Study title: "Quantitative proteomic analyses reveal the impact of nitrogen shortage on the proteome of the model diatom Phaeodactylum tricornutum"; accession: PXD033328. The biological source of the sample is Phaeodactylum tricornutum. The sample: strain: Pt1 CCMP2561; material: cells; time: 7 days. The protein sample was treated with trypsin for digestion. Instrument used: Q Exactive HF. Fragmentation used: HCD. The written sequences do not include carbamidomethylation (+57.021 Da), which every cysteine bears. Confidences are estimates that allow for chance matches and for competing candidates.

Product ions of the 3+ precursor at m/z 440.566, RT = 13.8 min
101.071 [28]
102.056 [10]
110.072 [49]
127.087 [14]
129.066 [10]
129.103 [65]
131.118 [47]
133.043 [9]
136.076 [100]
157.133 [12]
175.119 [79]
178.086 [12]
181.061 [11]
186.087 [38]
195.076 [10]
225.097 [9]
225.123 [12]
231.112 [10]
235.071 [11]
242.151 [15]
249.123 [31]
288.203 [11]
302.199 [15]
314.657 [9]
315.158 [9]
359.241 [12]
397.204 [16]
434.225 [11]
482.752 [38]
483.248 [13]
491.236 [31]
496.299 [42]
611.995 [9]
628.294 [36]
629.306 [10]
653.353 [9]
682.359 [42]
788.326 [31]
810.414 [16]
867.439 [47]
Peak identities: y1 +R 175.119 | y2 +I 288.203 | y3 +A 359.241 | y4 +H 496.299 | y6 +GE 682.359 | y8 +GQ 867.439 | y8^2 434.225 | y9^2 +P 482.752 | b2 +IQ 242.151 | y7-17^2 397.204 | b2-17 225.123 | Imm-Q 101.071 | Imm-E 102.056 | Imm-H 110.072
Call: IQNPGQGEHAIR, probability 0.99
Modifications: none; Chemical formula: C55H90N20O18; Share of listed intensity explained: 42%; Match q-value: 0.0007; Source protein: Pre-mRNA-splicing factor ISY1 (PTTT1_LOCUS51474, A0A8J9X8W5); Precursor neutral mass: 1318.676 Da; Residues the ladder does not order: I1-Q2, G5-Q6, G7-E8